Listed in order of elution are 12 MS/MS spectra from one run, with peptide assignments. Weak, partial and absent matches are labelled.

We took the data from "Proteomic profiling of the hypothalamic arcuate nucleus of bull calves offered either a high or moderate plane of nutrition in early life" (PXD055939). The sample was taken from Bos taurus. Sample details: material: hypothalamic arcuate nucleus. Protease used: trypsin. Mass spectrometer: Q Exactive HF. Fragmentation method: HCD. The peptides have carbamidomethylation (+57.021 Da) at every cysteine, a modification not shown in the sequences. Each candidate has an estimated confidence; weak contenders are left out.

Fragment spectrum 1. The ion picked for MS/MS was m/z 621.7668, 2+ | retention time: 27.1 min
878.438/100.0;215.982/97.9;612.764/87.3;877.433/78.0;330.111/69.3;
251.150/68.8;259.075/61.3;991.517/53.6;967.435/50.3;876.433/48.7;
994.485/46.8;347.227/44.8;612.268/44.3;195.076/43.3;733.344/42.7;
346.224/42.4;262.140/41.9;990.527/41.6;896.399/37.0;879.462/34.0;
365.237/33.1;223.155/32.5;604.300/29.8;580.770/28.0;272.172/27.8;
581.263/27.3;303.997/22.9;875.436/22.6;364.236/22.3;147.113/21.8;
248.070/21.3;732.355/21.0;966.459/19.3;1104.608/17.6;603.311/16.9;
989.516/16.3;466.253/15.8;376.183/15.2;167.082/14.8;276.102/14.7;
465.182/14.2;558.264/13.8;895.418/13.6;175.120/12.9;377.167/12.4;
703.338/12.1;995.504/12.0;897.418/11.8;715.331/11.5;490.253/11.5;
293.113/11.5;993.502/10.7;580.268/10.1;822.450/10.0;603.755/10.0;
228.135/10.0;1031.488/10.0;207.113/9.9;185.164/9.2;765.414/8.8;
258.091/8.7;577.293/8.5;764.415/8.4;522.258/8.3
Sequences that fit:
1. QM[+15.9949]AYENLN[+0.9840]DK [fairly high]
2. QM[+15.9949]AYEN[+0.9840]LNDK [very low]
The fragments leave the site open.
PTMs: oxidation on M2 and deamidation on N8
Calculated monoisotopic mass: 1241.5234 Da
Matched intensity: 25%
Protein match: Secretogranin-2 (SCG2, P20616)
Position in protein: 487-496
What each peak is for the leading candidate: [(147.113, "y1"), (258.091, "b2-H2O"), (259.075, "b2-NH3"), (262.140, "y2"), (276.102, "b2"), (330.111, "b3-NH3"), (377.167, "y3"), (490.253, "y4"), (604.300, "y5"), (612.764, "precursor-H2O²⁺"), (715.331, "y6-H2O"), (896.399, "y7"), (967.435, "y8")]

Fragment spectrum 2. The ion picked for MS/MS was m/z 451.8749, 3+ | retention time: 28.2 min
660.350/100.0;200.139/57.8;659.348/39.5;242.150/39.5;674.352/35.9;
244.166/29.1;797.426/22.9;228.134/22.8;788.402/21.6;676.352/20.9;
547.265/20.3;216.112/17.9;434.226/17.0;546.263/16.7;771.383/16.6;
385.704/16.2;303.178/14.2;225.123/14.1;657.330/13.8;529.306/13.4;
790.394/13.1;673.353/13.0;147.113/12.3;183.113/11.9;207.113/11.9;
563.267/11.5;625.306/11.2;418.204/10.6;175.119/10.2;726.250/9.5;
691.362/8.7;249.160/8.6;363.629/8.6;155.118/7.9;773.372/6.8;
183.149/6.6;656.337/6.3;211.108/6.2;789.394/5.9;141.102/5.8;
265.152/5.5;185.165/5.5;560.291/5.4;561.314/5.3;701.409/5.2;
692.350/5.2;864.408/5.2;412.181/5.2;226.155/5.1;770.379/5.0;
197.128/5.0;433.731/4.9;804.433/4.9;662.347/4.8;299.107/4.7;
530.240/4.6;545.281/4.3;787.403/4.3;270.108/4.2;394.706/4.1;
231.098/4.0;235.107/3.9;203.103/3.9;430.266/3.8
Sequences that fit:
1. PCHSDEVPDGIK [low]
What each peak is: [(147.113, "y1"), (265.152, "y5²⁺"), (299.107, "b5²⁺"), (363.629, "b6²⁺"), (726.250, "b6")]

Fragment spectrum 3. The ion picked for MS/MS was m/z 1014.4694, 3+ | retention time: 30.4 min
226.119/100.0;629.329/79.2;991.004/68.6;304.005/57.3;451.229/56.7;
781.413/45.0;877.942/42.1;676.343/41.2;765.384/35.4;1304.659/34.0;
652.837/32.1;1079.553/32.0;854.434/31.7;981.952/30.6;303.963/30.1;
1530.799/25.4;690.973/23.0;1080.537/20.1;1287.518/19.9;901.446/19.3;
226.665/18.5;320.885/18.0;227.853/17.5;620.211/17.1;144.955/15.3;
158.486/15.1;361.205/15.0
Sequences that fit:
1. DGGGESTEEAQPQPQPQPQPQPQPPSSNK via the M+1 peak [low]
What each peak is: [(451.229, "int. QPQP"), (629.329, "y6"), (652.837, "y12²⁺"), (676.343, "int. PQPQPQ"), (765.384, "y14²⁺"), (854.434, "y8"), (877.942, "y16²⁺"), (1079.553, "y10"), (1304.659, "y12")]

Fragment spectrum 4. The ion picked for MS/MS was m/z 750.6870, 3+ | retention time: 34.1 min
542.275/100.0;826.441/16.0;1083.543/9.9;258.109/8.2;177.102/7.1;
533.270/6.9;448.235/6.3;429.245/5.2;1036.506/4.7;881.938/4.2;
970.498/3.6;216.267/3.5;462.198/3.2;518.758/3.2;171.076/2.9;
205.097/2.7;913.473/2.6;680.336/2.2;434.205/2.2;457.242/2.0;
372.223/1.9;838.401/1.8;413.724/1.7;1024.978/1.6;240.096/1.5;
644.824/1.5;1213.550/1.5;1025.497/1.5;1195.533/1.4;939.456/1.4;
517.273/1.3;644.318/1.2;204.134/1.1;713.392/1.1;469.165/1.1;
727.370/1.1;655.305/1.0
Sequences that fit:
1. EAGGGDPGSRETVPTSAYSSPAR via the M+1 peak [fairly high]
PTMs: none
Calculated monoisotopic mass: 2248.0356 Da
Matched intensity: 16%
Protein match: Heat shock 70 kDa protein 12A (HSPA12A, A0A3Q1M166)
Position in protein: 5-27
What each peak is: [(240.096, "b3-H2O"), (258.109, "b3"), (469.165, "b6-H2O"), (517.273, "y5"), (518.758, "y10²⁺"), (680.336, "y6"), (838.401, "y8"), (881.938, "y17²⁺"), (939.456, "y9"), (1024.978, "y21²⁺"), (1036.506, "y10"), (1195.533, "b13-H2O"), (1213.550, "b13")]

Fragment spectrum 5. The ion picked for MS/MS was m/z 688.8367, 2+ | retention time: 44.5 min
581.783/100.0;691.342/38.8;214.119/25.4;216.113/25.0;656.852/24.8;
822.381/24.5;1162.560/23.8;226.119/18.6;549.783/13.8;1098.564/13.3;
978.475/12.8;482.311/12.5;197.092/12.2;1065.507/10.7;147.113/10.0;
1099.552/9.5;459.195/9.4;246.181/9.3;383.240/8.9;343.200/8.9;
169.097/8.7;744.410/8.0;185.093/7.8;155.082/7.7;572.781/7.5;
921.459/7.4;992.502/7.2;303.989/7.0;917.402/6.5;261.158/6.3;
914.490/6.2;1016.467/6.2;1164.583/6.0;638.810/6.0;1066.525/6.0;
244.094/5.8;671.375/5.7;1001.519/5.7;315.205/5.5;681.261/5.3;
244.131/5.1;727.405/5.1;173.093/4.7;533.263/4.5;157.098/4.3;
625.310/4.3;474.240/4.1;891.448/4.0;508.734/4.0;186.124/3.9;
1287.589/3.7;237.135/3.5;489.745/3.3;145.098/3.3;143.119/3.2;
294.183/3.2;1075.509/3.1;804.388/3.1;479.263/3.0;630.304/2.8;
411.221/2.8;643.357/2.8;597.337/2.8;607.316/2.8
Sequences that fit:
1. VNPSSM[+15.9949]FDVHVK via the M+1 peak [high]
PTMs: oxidation on M6
Calculated monoisotopic mass: 1374.6602 Da
Matched intensity: 50%
Protein match: Glycogen phosphorylase, brain form (PYGB, Q3B7M9)
Position in protein: 558-569
What each peak is: [(147.113, "y1"), (157.098, "int. PS-CO"), (185.093, "int. PS"), (186.124, "a2"), (197.092, "b2-NH3"), (214.119, "b2"), (237.135, "int. VH"), (246.181, "y2"), (383.240, "y3"), (482.311, "y4"), (489.745, "y8²⁺"), (533.263, "y9²⁺"), (549.783, "y10-CH4SO²⁺"), (572.781, "y10-H2O²⁺"), (581.783, "y10²⁺"), (597.337, "y5"), (638.810, "y11²⁺"), (681.261, "int. PSSM[+15.9949]FD"), (744.410, "y6"), (891.448, "y7"), (978.475, "y8"), (1065.507, "y9"), (1098.564, "y10-CH4SO"), (1162.560, "y10")]

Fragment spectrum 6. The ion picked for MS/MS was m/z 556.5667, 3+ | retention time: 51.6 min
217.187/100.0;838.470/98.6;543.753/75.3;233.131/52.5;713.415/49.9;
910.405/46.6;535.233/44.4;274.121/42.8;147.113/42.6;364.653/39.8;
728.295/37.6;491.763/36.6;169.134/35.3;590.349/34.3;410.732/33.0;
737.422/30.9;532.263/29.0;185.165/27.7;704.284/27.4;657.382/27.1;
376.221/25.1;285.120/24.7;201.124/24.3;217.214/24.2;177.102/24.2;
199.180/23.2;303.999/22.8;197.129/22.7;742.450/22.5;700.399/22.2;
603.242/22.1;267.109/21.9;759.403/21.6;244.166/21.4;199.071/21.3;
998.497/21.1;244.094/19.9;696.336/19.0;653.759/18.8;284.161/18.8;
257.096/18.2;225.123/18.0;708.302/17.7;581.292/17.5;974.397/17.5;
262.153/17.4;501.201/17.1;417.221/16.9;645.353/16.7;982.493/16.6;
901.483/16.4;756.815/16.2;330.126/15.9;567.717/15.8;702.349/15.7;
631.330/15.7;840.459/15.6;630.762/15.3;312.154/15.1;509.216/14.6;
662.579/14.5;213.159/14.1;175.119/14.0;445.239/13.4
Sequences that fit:
1. M[+15.9949]ITTACHEFFEHE [fairly high]
PTMs: oxidation on M1
Calculated monoisotopic mass: 1666.6756 Da
Matched intensity: 16%
Protein match: Protein S100-B (S100B, P02638)
Position in protein: 80-92
What each peak is: [(197.129, "b2-CH4SO"), (233.131, "a2"), (267.109, "y2-H2O"), (285.120, "y2"), (535.233, "precursor-CH4SO³⁺"), (567.717, "y8²⁺"), (603.242, "y9²⁺"), (653.759, "y10²⁺"), (704.284, "y11²⁺"), (708.302, "y5"), (974.397, "y7")]

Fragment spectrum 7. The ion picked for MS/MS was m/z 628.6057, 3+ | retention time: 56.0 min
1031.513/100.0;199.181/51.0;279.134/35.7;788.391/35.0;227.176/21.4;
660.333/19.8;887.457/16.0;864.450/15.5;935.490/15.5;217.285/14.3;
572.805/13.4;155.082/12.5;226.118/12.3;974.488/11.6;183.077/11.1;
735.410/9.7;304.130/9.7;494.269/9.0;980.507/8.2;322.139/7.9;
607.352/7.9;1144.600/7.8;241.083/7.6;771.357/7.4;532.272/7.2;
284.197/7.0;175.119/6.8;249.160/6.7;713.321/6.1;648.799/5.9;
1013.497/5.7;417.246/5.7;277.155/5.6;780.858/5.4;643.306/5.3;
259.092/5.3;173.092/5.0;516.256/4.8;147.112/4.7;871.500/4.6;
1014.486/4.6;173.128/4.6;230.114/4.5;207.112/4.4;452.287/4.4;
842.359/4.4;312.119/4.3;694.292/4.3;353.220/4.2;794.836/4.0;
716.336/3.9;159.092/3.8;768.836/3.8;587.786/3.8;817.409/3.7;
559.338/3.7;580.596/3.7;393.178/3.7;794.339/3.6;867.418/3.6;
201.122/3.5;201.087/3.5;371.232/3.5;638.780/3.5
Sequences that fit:
1. EAEEEFWHGQHPQPY [medium]
What each peak is: [(159.092, "imm(W)"), (173.092, "a2"), (183.077, "b2-H2O"), (201.087, "b2"), (279.134, "y2"), (312.119, "b3-H2O"), (648.799, "y10²⁺"), (713.321, "y11²⁺"), (768.836, "y12-H2O²⁺"), (794.339, "b13-H2O²⁺"), (794.836, "b13-H2O²⁺+i"), (842.359, "y13²⁺")]

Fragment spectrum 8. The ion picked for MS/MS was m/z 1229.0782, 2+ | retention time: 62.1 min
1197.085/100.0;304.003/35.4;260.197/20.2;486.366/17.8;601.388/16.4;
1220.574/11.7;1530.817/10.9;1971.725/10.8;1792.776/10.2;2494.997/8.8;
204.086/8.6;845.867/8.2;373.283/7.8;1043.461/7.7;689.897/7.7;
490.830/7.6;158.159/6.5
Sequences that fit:
1. GSYM[+15.9949]EVEDNRSQVETDDLILK [fairly high]
PTMs: oxidation on M4
Calculated monoisotopic mass: 2456.1377 Da
Matched intensity: 66%
Protein match: Aquaporin-4 (AQP4, O77750)
Position in protein: 275-295
What each peak is: [(260.197, "y2"), (373.283, "y3"), (486.366, "y4"), (601.388, "y5"), (1197.085, "precursor-CH4SO²⁺"), (1220.574, "precursor-NH3²⁺"), (1530.817, "y13"), (1792.776, "b16-CH4SO")]

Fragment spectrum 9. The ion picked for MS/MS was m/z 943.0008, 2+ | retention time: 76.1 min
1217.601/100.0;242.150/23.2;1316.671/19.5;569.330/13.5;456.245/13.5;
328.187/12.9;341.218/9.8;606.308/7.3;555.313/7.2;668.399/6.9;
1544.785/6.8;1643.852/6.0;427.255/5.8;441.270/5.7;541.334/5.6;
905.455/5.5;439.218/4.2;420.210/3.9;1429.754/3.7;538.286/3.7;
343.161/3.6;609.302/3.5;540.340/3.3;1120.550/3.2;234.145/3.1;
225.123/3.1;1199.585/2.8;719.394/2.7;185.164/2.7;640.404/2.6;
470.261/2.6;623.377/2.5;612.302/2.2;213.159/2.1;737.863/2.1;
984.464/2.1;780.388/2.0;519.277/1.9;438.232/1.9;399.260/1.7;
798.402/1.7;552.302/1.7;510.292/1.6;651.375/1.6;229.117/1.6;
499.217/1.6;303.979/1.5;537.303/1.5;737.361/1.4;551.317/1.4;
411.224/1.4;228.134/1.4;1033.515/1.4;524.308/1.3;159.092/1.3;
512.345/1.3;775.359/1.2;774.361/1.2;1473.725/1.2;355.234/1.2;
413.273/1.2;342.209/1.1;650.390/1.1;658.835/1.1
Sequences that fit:
1. LQVDIVPSQGEISVGESK [high]
PTMs: none
Calculated monoisotopic mass: 1883.9840 Da
Matched intensity: 85%
Protein match: Neural cell adhesion molecule 1 (NCAM1, P31836)
Position in protein: 20-37
What each peak is: [(185.164, "int. IV-CO"), (213.159, "int. IV"), (225.123, "b2-NH3"), (228.134, "int. QV"), (229.117, "int. DI"), (234.145, "y2"), (242.150, "b2"), (328.187, "int. VDI"), (341.218, "b3"), (343.161, "int. QVD"), (420.210, "y4"), (427.255, "int. VDIV"), (438.232, "b4-H2O"), (439.218, "b4-NH3"), (456.245, "b4"), (499.217, "int. PSQGE"), (519.277, "y5"), (541.334, "a5"), (551.317, "b5-H2O"), (552.302, "b5-NH3"), (569.330, "b5"), (606.308, "y6"), (609.302, "y12²⁺"), (612.302, "int. PSQGEI"), (640.404, "a6"), (650.390, "b6-H2O"), (651.375, "b6-NH3"), (658.835, "y13²⁺"), (668.399, "b6"), (719.394, "y7"), (905.455, "y9"), (1033.515, "y10"), (1120.550, "y11"), (1199.585, "y12-H2O"), (1217.601, "y12"), (1316.671, "y13"), (1429.754, "y14"), (1544.785, "y15"), (1643.852, "y16")]

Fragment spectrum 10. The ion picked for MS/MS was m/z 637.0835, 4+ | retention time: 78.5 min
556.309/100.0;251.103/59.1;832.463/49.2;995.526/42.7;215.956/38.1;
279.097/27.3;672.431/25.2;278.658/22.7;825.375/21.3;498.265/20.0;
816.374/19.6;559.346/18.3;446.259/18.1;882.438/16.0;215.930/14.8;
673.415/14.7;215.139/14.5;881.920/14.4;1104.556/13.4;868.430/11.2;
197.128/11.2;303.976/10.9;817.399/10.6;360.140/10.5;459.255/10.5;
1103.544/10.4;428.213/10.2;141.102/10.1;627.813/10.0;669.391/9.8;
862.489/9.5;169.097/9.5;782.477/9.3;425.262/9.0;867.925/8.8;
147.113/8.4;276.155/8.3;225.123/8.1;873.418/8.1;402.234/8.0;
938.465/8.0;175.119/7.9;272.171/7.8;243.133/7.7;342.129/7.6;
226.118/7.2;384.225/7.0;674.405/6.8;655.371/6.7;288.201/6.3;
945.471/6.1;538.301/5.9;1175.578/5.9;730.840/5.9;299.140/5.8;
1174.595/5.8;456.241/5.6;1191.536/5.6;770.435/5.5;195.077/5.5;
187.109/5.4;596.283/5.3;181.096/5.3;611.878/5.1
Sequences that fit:
1. ETEVPDSHIHAYVNGLLIPGPTGK via the M+1 peak [fairly high]
PTMs: none
Calculated monoisotopic mass: 2543.3020 Da
Matched intensity: 31%
Protein match: Receptor-type tyrosine-protein phosphatase zeta (PTPRZ1, F1MGK5)
Position in protein: 2005-2028
What each peak is: [(147.113, "y1"), (187.109, "y2-NH3"), (278.658, "y6²⁺"), (342.129, "b3-H2O"), (360.140, "b3"), (384.225, "y4-H2O"), (402.234, "y4"), (459.255, "y5"), (538.301, "y6-H2O"), (556.309, "y6"), (669.391, "y7"), (730.840, "b13-H2O²⁺"), (782.477, "y8"), (816.374, "b15-H2O²⁺"), (825.375, "b15²⁺"), (873.418, "b16-NH3²⁺"), (881.920, "b16²⁺"), (938.465, "b17²⁺")]

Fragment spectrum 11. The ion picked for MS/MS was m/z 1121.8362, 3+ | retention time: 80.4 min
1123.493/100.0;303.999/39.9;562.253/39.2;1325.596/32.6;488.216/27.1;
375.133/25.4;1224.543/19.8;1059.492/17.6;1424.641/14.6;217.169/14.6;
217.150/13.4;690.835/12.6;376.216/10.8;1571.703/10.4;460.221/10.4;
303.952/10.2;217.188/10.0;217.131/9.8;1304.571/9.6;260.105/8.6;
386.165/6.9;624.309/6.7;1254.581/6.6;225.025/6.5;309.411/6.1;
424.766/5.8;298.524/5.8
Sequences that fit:
1. MQDLPEESALEQQEYFVTTP[+15.9949]GTEMSETQK via the M+1 peak [low]
2. MQDLPEESALEQQEYFVTTPGTEM[+15.9949]SETQK via the M+1 peak [very low]
The fragments leave the site open.
Protein match: Ankyrin 2 (ANK2, A0AAA9T728)
Position in protein: 3801-3829
What each peak is for the leading candidate: [(260.105, "b2"), (375.133, "b3"), (376.216, "y3"), (386.165, "int. EQQ"), (460.221, "a4"), (488.216, "b4"), (562.253, "y10²⁺"), (1123.493, "y10"), (1224.543, "y11"), (1325.596, "y12"), (1424.641, "y13"), (1571.703, "y14")]

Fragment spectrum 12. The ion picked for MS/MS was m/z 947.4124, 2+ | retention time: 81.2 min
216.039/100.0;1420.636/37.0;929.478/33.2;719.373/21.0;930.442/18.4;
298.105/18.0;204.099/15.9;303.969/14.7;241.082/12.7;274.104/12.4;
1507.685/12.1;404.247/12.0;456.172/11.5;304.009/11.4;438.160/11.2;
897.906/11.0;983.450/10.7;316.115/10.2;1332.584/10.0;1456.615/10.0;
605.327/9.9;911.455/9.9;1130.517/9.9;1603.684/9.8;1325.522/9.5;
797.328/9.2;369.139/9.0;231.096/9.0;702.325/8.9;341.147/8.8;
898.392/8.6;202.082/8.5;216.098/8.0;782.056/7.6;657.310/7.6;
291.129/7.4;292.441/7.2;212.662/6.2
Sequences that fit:
1. EEGASPLDYDHELFSNA [fairly high]
PTMs: none
Calculated monoisotopic mass: 1892.8065 Da
Matched intensity: 35%
Protein match: Vesicle-fusing ATPase (NSF, A0A3Q1MR04)
Position in protein: 735-751
What each peak is: [(204.099, "y2"), (216.098, "int. GAS"), (231.096, "a2"), (241.082, "b2-H2O"), (274.104, "y3-NH3"), (291.129, "y3"), (298.105, "b3-H2O"), (316.115, "b3"), (369.139, "b4-H2O"), (456.172, "b5-H2O"), (1325.522, "b12-H2O"), (1420.636, "y12"), (1456.615, "b13"), (1507.685, "y13"), (1603.684, "b14")]